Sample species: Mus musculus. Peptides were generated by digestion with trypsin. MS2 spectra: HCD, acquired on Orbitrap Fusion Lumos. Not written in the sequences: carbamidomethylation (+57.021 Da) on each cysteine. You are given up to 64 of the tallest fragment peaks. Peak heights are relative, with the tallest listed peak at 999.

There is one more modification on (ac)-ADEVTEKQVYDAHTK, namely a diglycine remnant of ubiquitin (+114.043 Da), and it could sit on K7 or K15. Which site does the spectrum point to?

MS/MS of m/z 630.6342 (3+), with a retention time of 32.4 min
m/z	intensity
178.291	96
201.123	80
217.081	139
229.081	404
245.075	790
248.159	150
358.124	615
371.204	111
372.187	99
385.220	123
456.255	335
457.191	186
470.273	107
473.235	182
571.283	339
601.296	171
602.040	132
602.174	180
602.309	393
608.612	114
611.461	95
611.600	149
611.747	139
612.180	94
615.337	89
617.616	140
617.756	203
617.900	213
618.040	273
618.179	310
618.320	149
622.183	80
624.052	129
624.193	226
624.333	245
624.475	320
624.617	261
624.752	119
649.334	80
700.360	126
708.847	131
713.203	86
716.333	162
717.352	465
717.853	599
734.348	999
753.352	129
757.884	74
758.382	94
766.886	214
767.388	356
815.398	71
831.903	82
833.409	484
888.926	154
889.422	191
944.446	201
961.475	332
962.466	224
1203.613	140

The ions y5 at 571.283, y6 at 734.348 and y7 at 833.409 fit K7 and not K15. The modified site is K7, giving (ac)-ADEVTEK(gg)QVYDAHTK.

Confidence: secure, 99%
Ion assignments:
201.123 internal-VT
217.081 internal-DE-CO
229.081 b2
245.075 internal-DE
248.159 y2
358.124 b3
371.204 internal-K(gg)Q
372.187 internal-EK(gg)
385.220 y3
456.255 y4
457.191 b4
470.273 internal-K(gg)QV
473.235 internal-TEK(gg)
571.283 y5
601.296 internal-TEK(gg)Q
602.309 y9++
708.847 y11-NH3++
716.333 y6-H2O
717.352 y11++
717.853 y11++ M+1
734.348 y6
753.352 b12++
757.884 y12-H2O++
758.382 y12-NH3++
766.886 y12++
767.388 y12++ M+1
815.398 y7-H2O
833.409 y7
888.926 y14++
889.422 y14++ M+1
944.446 y8-NH3
961.475 y8
1203.613 y9